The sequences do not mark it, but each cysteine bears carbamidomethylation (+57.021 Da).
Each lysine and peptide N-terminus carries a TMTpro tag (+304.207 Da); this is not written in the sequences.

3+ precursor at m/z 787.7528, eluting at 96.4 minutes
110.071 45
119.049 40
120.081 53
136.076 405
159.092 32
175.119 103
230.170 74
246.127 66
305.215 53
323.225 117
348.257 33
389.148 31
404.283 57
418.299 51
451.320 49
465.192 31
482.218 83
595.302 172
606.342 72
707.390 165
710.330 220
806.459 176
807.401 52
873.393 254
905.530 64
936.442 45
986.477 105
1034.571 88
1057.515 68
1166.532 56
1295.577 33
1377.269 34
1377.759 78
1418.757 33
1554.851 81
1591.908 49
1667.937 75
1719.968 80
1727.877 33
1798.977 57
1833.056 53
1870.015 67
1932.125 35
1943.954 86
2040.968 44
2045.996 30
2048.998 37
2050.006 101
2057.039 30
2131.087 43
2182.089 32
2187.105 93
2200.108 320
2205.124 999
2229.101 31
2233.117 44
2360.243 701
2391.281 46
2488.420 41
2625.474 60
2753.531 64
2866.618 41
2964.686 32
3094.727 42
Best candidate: LSEKETEELMAWMR
Conf.: high
Precursor error: +0.0 ppm | Share of listed intensity explained: 13% | Protein: Heat shock protein 75 kDa, mitochondrial (Trap1, Q5XHZ0) | Position in protein: 576-589 | Order taken from the database: S2-E3, T6-E7, W12-M13
Fragment assignments:
110.071 45 n/a
119.049 40 n/a
120.081 53 n/a
136.076 405 n/a
159.092 32 Imm-W
175.119 103 y(1)
230.170 74 n/a
246.127 66 n/a
305.215 53 tag ion
323.225 117 n/a
348.257 33 n/a
389.148 31 n/a
404.283 57 n/a
418.299 51 b(1)
451.320 49 n/a
465.192 31 n/a
482.218 83 n/a
595.302 172 n/a
606.342 72 n/a
707.390 165 n/a
710.330 220 n/a
806.459 176 n/a
807.401 52 y(6)
873.393 254 n/a
905.530 64 n/a
936.442 45 y(7)
986.477 105 n/a
1034.571 88 n/a
1057.515 68 n/a
1166.532 56 y(9)
1295.577 33 y(10)
1377.269 34 n/a
1377.759 78 n/a
1418.757 33 n/a
1554.851 81 b(8)
1591.908 49 n/a
1667.937 75 b(9)
1719.968 80 n/a
1727.877 33 y(11)
1798.977 57 b(10)
1833.056 53 n/a
1870.015 67 b(11)
1932.125 35 n/a
1943.954 86 y(13)
2040.968 44 n/a
2045.996 30 n/a
2048.998 37 n/a
2050.006 101 n/a
2057.039 30 n/a
2131.087 43 n/a
2182.089 32 n/a
2187.105 93 n/a
2200.108 320 n/a
2205.124 999 n/a
2229.101 31 n/a
2233.117 44 n/a
2360.243 701 n/a
2391.281 46 n/a
2488.420 41 n/a
2625.474 60 n/a
2753.531 64 n/a
2866.618 41 n/a
2964.686 32 n/a
3094.727 42 n/a

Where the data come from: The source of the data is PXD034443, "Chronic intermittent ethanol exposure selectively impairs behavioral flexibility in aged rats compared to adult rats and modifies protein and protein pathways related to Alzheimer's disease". In terms of species, the sample is from Rattus norvegicus. Proteins were subjected to digestion with trypsin. For these measurements the instrument was Q Exactive HF.